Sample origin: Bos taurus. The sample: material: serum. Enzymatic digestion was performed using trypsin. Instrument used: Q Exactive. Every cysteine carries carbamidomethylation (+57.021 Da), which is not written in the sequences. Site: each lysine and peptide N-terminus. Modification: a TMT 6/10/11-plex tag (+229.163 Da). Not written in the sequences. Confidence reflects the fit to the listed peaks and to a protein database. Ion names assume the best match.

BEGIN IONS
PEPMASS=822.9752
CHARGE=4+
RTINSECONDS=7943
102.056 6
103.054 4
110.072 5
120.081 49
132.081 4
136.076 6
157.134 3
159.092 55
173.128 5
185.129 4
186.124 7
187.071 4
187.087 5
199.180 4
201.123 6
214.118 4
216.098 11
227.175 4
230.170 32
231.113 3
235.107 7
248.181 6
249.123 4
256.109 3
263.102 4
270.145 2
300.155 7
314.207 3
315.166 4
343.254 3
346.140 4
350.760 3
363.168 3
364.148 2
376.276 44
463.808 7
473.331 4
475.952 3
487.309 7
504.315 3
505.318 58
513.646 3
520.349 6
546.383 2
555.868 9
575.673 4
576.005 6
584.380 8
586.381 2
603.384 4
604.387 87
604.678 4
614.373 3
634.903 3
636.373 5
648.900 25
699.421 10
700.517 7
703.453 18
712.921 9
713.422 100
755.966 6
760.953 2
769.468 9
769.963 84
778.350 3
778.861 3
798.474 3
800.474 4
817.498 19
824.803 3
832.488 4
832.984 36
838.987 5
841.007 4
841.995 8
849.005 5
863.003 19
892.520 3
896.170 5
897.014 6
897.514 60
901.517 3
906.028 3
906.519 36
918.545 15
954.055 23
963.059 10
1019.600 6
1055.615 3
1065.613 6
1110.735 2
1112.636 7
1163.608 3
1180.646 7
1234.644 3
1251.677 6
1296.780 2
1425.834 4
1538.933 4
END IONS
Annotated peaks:
immonium E: 102.06
immonium F: 120.08
internal-LA-CO: 157.13
immonium W: 159.09
internal-SL-CO: 173.13
internal-LA: 185.13
internal-NV-CO: 186.12
internal-GE: 187.07
internal-LL-CO: 199.18
internal-SL: 201.12
internal-NV: 214.12
internal-TN: 216.10
internal-LL: 227.18
intact tag: 230.17
internal-FT-H2O: 231.11
internal-DF-CO: 235.11
internal-FT: 249.12
internal-DF: 263.10
internal-LAD: 300.16
internal-SLL: 314.21
internal-TNV: 315.17
b1: 343.25
internal-DFT-H2O: 346.14
b2^2+: 350.76
internal-FTN: 363.17
internal-DFT: 364.15
y1: 376.28
b4^2+: 463.81
y2-H2O: 487.31
y2: 505.32
b5^2+: 520.35
b6^2+: 555.87
b7^2+: 584.38
y3-H2O: 586.38
y3: 604.39
b8^2+: 648.90
b2: 700.52
y4: 703.45
b9^2+: 713.42
b10-H2O^2+: 760.95
b10^2+: 769.96
y5-NH3: 800.47
y5: 817.50
b11^2+: 863.00
b12-H2O^2+: 897.51
y6-NH3: 901.52
b12^2+: 906.52
y6: 918.55
b13-H2O^2+: 954.06
b13^2+: 963.06
b14^2+: 1019.60
y7: 1065.61
b6: 1110.74
b16^2+: 1112.64
y8-NH3: 1163.61
y8: 1180.65
y9-NH3: 1234.64
y9: 1251.68
b9: 1425.83
b10: 1538.93
Assignment: LKPELAGEELWSLLADFTNVVEK [99%]
PTMs: only the fixed ones
Explained intensity: 82%
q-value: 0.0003
Protein: Afamin (AFM, G3MYZ3)
Residues whose order the peaks leave open: P3-E4